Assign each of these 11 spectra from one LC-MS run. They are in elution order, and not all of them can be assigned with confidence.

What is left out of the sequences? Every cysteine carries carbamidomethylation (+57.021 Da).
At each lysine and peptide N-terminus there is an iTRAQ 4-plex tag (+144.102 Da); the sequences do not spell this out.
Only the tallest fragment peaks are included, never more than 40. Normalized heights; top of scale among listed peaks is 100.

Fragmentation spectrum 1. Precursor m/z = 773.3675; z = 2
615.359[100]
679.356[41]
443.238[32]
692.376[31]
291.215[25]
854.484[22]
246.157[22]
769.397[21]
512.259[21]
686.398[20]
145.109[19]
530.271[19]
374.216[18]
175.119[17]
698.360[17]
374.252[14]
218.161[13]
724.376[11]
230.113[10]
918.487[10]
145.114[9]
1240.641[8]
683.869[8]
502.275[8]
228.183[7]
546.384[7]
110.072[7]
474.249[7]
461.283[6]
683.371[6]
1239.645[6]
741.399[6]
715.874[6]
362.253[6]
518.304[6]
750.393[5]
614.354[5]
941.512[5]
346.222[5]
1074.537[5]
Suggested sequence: TQS[Phospho]SPAAPGSM[Oxidation]K
Est. probability: 55%
Other possibilities: TQSS[Phospho]PAAPGSM[Oxidation]K 45%
Localization is not certain.
Fragment assignments (top candidate):
y5-CH4SO: 615.359
y5: 679.356
b3-H3PO4: 443.238
y1: 291.215
y8-CH4SO: 854.484
b1: 246.157
b7-H3PO4: 769.397
y6-CH4SO: 686.398
tag ion: 145.109
b4-H3PO4: 530.271
b2: 374.216
b6-H3PO4: 698.360
y2-CH4SO: 374.252
a1: 218.161
prec-H3PO4²⁺: 724.376
y8: 918.487
y3-CH4SO: 461.283
y4-CH4SO: 518.304
y6: 750.393
y9-CH4SO: 941.512
a2: 346.222
y10-H3PO4: 1074.537

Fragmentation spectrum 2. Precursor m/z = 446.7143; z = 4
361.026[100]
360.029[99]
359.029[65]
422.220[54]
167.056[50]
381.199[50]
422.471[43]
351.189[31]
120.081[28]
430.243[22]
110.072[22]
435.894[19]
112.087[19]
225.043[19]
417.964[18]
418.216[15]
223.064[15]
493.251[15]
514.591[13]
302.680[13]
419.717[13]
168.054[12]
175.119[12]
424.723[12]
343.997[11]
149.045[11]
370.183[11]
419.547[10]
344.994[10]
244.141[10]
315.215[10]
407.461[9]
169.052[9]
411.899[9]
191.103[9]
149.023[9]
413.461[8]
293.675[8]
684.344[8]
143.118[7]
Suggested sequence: GLDRDFVSRDHS[Phospho]R
Est. probability: 95%
Other possibilities: none in contention
Fragment assignments:
prec-H3PO4⁴⁺: 422.220
y3-H3PO4: 381.199
prec-H3PO4⁴⁺ isotope: 422.471
b5²⁺: 351.189
Imm-F: 120.081
b3: 430.243
Imm-H: 110.072
b10³⁺: 435.894
Imm-R-NH3: 112.087
y8-H3PO4²⁺: 493.251
y7-H3PO4²⁺: 419.717
y1: 175.119
b6²⁺: 424.723
y6-H3PO4²⁺: 370.183
y2-H3PO4: 244.141
b2: 315.215
y3-H3PO4²⁺: 191.103
b4²⁺: 293.675
b5-NH3: 684.344

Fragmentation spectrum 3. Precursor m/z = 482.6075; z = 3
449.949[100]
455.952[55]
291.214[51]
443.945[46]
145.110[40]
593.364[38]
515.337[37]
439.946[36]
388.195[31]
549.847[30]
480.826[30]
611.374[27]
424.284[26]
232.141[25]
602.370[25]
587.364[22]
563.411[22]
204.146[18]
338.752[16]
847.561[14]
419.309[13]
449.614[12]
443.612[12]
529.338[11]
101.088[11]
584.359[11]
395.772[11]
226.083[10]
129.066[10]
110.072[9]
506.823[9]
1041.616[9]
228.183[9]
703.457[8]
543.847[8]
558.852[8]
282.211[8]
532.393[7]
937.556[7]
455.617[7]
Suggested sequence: SSS[Phospho]LGNLKK
Est. probability: 65%
Other possibilities: SS[Phospho]SLGNLKK 35%
Localization is not certain.
Fragment assignments (top candidate):
prec-H3PO4³⁺: 449.949
y1: 291.214
tag ion: 145.110
y7-H3PO4²⁺: 515.337
b3-H3PO4: 388.195
y6²⁺: 480.826
y5²⁺: 424.284
b1: 232.141
y2: 563.411
a1: 204.146
y3²⁺: 338.752
y5: 847.561
y4²⁺: 395.772
y8-H3PO4²⁺: 558.852
y2²⁺: 282.211

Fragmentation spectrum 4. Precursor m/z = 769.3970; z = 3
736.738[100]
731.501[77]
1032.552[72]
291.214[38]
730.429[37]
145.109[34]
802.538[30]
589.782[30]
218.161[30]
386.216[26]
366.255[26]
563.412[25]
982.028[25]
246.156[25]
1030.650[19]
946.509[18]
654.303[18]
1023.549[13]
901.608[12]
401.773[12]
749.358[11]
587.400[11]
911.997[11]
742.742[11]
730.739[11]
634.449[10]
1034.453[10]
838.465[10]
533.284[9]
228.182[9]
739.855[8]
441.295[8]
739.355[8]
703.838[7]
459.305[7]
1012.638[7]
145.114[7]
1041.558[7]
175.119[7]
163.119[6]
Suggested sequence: TAS[Phospho]FSESRADEVAPAKK
Est. probability: 99%
Other possibilities: none in contention
Fragment assignments:
prec-H3PO4³⁺: 736.738
y4: 731.501
y1: 291.214
y11²⁺: 730.429
tag ion: 145.109
y5: 802.538
b10-H3PO4²⁺: 589.782
a1: 218.161
b3-H3PO4: 386.216
y4²⁺: 366.255
y2: 563.412
y16-H3PO4²⁺: 982.028
b1: 246.156
y7: 1030.650
y15-H3PO4²⁺: 946.509
b11-H3PO4²⁺: 654.303
y6: 901.608
y5²⁺: 401.773
b6-H3PO4: 749.358
y14²⁺: 911.997
y3: 634.449
y13²⁺: 838.465
b4-H3PO4: 533.284
b13-H3PO4²⁺ isotope: 739.855
internal PAK: 441.295
b13-H3PO4²⁺: 739.355
b12-H3PO4²⁺: 703.838
y7-H2O: 1012.638

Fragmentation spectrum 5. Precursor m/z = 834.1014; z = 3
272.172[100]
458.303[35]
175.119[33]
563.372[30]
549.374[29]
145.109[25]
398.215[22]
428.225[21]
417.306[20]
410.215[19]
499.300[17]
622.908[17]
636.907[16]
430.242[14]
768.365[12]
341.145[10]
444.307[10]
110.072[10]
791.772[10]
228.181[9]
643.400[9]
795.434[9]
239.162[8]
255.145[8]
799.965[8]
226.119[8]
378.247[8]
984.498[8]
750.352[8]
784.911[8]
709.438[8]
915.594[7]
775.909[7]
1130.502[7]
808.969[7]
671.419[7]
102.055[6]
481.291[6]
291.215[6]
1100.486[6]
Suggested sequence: KPEKPLFSSTSPQDSS[Phospho]PR
Est. probability: 90%
Other possibilities: KPEKPLFSSTSPQDS[Phospho]SPR 5%
Localization is not certain.
Fragment assignments (top candidate):
y2: 272.172
b4²⁺: 458.303
y1: 175.119
b6²⁺: 563.372
tag ion: 145.109
y4-H3PO4: 428.225
b1: 417.306
internal PEK: 499.300
b7²⁺: 636.907
y7-H3PO4: 768.365
internal PQD: 341.145
b3: 643.400
y2-NH3: 255.145
internal PQ: 226.119
internal PEKPL: 709.438
b4: 915.594
y11-H3PO4: 1130.502
b11-H2O²⁺: 808.969
b8-H2O²⁺: 671.419
Imm-E: 102.055
internal PEK-H2O: 481.291

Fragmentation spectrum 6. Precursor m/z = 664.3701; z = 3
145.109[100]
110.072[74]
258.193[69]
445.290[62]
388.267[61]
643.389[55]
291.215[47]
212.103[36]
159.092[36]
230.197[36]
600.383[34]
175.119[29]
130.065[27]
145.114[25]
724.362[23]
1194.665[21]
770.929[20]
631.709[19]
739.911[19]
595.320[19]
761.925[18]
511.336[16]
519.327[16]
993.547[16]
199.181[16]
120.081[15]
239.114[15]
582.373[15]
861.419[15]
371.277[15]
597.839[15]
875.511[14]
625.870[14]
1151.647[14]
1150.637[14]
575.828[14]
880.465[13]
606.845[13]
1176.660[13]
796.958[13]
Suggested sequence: LIGTAVPQRTS[Phospho]PTGPK
Est. probability: 85%
Other possibilities: LIGTAVPQRT[Phospho]SPTGPK 10%
Localization is not certain.
Fragment assignments (top candidate):
tag ion: 145.109
b1: 258.193
y3: 445.290
y2: 388.267
y5: 643.389
y1: 291.215
a1: 230.197
b5: 600.383
y10-H3PO4: 1194.665
prec-H3PO4³⁺: 631.709
y14-H3PO4²⁺: 761.925
b4-H2O: 511.336
b5-H2O: 582.373
b2: 371.277
y10-H3PO4²⁺: 597.839
b11-H3PO4²⁺: 625.870

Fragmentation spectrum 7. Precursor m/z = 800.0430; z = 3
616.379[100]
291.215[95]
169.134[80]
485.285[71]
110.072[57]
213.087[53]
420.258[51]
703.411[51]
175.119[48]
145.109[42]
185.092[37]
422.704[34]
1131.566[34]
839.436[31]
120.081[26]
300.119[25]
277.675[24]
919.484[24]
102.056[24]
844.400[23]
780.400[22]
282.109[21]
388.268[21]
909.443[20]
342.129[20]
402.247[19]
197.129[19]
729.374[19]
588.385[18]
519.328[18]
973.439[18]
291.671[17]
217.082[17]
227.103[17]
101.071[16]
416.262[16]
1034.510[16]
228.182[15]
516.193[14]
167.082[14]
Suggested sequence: ASLS[Phospho]PM[Oxidation]DEPVPDSESPVEK
Est. probability: 90%
Other possibilities: none in contention
Fragment assignments:
y4: 616.379
y1: 291.215
internal PV-CO: 169.134
b4-H3PO4: 485.285
internal PD: 213.087
y2: 420.258
y5: 703.411
tag ion: 145.109
internal SP: 185.092
y9: 1131.566
internal PDS: 300.119
y7: 919.484
Imm-E: 102.056
b7-H3PO4: 844.400
internal PDS-H2O: 282.109
a3: 388.268
internal DEP: 342.129
y2-H2O: 402.247
internal PV: 197.129
b6-H3PO4: 729.374
y3: 519.328
b8-H3PO4: 973.439
internal SE: 217.082
internal EP: 227.103
b3: 416.262
y8: 1034.510
internal PDSES: 516.193
internal SP-H2O: 167.082

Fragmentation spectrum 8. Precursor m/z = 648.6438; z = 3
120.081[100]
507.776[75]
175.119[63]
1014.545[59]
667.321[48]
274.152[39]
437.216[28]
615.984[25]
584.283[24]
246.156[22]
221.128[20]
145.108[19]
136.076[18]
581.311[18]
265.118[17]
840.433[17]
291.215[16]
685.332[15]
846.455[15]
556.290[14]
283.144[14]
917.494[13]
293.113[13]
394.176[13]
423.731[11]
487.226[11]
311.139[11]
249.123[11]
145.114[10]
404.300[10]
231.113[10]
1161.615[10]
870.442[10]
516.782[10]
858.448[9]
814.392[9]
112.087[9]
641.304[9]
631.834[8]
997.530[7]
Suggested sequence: EYFTFPASKS[Phospho]QDR
Est. probability: 90%
Other possibilities: EYFTFPAS[Phospho]KSQDR 10%
Localization is not certain.
Fragment assignments (top candidate):
Imm-F: 120.081
y8-H3PO4²⁺: 507.776
y1: 175.119
y8-H3PO4: 1014.545
b4-H2O: 667.321
b1: 274.152
b2: 437.216
prec-H3PO4³⁺: 615.984
b3: 584.283
a1: 246.156
internal FT-CO: 221.128
tag ion: 145.108
Imm-Y: 136.076
y9-H3PO4²⁺: 581.311
b4: 685.332
y6-H3PO4: 846.455
a3: 556.290
internal YF-CO: 283.144
y7-H3PO4: 917.494
y6-H3PO4²⁺: 423.731
y4-H3PO4: 487.226
internal YF: 311.139
internal FT: 249.123
internal FT-H2O: 231.113
y9-H3PO4: 1161.615
b5-H2O: 814.392
Imm-R-NH3: 112.087
y10-H3PO4²⁺: 631.834

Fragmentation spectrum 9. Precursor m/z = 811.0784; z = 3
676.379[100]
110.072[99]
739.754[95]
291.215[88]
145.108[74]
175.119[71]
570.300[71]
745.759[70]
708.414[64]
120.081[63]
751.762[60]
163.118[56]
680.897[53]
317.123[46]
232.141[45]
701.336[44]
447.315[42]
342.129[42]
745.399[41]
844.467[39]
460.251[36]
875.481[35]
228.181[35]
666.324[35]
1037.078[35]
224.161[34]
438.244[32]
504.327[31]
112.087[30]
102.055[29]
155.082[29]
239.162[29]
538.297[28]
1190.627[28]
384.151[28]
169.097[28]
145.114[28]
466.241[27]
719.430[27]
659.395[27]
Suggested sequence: ASSGKSS[Phospho]PFKVS[Phospho]PLSFGR
Est. probability: 80%
Other possibilities: ASSGKS[Phospho]SPFKVS[Phospho]PLSFGR 5%
Localization is not certain.
Fragment assignments (top candidate):
y6: 676.379
tag ion: 145.108
y1: 175.119
Imm-F: 120.081
y11-H3PO4²⁺: 680.897
y2: 232.141
b10²⁺: 745.399
y8-H3PO4: 844.467
b7-H3PO4: 875.481
b7-H3PO4²⁺: 438.244
Imm-R-NH3: 112.087
y4: 466.241
b5: 719.430

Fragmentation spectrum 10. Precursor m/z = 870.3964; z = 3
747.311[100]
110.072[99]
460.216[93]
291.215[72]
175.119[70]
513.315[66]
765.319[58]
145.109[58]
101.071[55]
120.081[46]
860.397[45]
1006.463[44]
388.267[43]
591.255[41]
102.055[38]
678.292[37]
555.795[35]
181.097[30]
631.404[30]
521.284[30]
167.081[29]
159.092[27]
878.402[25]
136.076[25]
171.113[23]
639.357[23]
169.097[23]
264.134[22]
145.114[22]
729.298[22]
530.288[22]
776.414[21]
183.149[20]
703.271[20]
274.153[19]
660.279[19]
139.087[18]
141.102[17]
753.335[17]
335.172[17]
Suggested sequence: EADMSSIQIPSS[Phospho]PPAHGS[Phospho]PQLR
Est. probability: 80%
Other possibilities: EADMSSIQIPS[Phospho]SPPAHGS[Phospho]PQLR 20%
Localization is not certain.
Fragment assignments (top candidate):
b6-H2O: 747.311
Imm-H: 110.072
b3: 460.216
y1: 175.119
y4: 513.315
b6: 765.319
tag ion: 145.109
Imm-Q: 101.071
b7-H2O: 860.397
b8: 1006.463
b4: 591.255
Imm-E: 102.055
b5: 678.292
y10-H3PO4²⁺: 521.284
b7: 878.402
y6-H3PO4: 639.357
internal PA: 169.097
y7-H3PO4: 776.414
b1: 274.153
b5-H2O: 660.279
internal PA-CO: 141.102

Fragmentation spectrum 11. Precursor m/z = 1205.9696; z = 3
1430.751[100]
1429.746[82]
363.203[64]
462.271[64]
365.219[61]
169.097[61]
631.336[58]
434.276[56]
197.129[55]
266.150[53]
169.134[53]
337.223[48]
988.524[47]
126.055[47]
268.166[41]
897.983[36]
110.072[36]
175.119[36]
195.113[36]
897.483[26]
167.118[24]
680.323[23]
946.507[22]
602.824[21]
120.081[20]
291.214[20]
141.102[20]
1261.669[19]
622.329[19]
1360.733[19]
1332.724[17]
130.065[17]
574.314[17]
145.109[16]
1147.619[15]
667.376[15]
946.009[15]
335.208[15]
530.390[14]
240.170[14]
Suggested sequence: KLSTTGS[Phospho]SDGGVPVAPPPAVPSSGLPASVMTNIR
Est. probability: 20%
Other possibilities: KLS[Phospho]TTGSSDGGVPVAPPPAVPSSGLPASVMTNIR 20%; KLSTTGSS[Phospho]DGGVPVAPPPAVPSSGLPASVMTNIR 20%; KLSTT[Phospho]GSSDGGVPVAPPPAVPSSGLPASVMTNIR 15%
Localization is not certain.
Fragment assignments (top candidate):
y14 isotope: 1430.751
y14: 1429.746
internal APPP: 363.203
internal PVAPP: 462.271
internal PVAP: 365.219
b11-H3PO4²⁺: 631.336
internal APP: 266.150
y9: 988.524
internal PVA: 268.166
y18²⁺ isotope: 897.983
y1: 175.119
y18²⁺: 897.483
b11²⁺: 680.323
y19²⁺ isotope: 946.507
b10-H3PO4²⁺: 602.824
b11-H3PO4: 1261.669
b12-H3PO4: 1360.733
b9-H3PO4²⁺: 574.314
tag ion: 145.109
b9-H3PO4: 1147.619
y19²⁺: 946.009
b2: 530.390

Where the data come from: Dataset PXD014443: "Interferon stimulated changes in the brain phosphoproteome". Material from Mus musculus was analysed. Experimental condition: material: primary astrocytes; extract: singly phosphorylated peptides; fraction: 2. The peptides come from proteins digested with trypsin. The data come from Q Exactive.